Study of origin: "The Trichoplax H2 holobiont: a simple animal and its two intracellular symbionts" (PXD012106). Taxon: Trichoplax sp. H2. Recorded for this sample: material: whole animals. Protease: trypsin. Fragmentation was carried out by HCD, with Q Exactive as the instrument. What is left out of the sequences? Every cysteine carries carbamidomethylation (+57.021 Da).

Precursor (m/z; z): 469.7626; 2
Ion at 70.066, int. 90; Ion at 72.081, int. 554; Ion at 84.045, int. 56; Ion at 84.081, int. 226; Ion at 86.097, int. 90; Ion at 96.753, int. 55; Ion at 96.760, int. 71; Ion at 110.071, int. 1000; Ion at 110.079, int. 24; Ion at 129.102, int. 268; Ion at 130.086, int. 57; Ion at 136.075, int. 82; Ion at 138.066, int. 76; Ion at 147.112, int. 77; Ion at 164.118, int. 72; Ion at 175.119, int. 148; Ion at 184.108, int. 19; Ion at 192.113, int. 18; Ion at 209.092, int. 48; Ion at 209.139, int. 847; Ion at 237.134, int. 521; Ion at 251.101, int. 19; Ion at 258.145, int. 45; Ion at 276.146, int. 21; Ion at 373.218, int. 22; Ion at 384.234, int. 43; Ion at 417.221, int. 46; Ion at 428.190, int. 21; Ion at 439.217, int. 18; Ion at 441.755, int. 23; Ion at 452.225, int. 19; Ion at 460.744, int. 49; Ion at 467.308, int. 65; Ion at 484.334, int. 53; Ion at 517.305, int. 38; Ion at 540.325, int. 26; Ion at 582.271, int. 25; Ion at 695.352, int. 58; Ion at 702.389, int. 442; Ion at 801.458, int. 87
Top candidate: HVGQSIAAR (0.99)
Mods: none | Elemental formula: C39H67N15O12 | Monoisotopic mass: 937.5094 Da | Backbone bonds with an ion: 4 of 8 | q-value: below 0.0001 | Measured neutral mass: 937.511 Da | Order taken from the database: G3-Q4, S5-A8
Peak labels:
| m/z | ion |
|---|---|
| 72.081 | imm V |
| 84.045 | imm Q-NH3 |
| 86.097 | imm L/I |
| 110.071 | imm H |
| 175.119 | y1 |
| 209.139 | a2 |
| 237.134 | b2 |
| 276.146 | b3-H2O |
| 517.305 | y5 |
| 702.389 | y7 |
| 801.458 | y8 |